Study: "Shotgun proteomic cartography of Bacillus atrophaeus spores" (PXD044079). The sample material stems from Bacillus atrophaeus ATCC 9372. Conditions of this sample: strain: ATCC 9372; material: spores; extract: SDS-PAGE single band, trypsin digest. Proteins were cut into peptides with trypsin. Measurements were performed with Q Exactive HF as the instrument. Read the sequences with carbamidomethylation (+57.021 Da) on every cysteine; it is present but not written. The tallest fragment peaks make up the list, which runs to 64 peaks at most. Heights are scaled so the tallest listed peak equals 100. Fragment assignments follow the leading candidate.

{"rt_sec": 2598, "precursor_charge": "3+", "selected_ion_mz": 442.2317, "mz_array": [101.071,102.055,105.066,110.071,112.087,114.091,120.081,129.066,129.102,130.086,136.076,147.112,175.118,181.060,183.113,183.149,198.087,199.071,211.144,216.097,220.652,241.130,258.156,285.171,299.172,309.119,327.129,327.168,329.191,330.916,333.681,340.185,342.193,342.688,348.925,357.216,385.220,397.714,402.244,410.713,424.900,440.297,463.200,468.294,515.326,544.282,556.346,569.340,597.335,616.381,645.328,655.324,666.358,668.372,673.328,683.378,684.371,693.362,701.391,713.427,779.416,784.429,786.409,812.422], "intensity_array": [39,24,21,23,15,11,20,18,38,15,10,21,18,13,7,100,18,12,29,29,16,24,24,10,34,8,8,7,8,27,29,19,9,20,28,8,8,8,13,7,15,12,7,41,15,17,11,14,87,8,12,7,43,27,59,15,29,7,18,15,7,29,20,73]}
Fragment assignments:
ion	m/z
y1 +R	175.118
y3 +QV	402.244
y4 +I	515.326
y5 +T	616.381
y6 +P	713.427
y6(2+)	357.216
y3-NH3	385.220
b4-H2O	463.200
a1	101.071
imm(H)	110.071
imm(R-NH3)	112.087
Proposed peptide: QQHSMPTIQVR, 0.90
Calculated monoisotopic mass: 1323.6718 Da; Bonds covered: 5 of 10; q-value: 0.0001; Protein: Lipoprotein (BATR1942_13120, A0ABN3ZBV2); Protein positions: 118-128; Organism: Bacillus atrophaeus; Order not fixed by the main ion series: Q1-M5, Q9-V10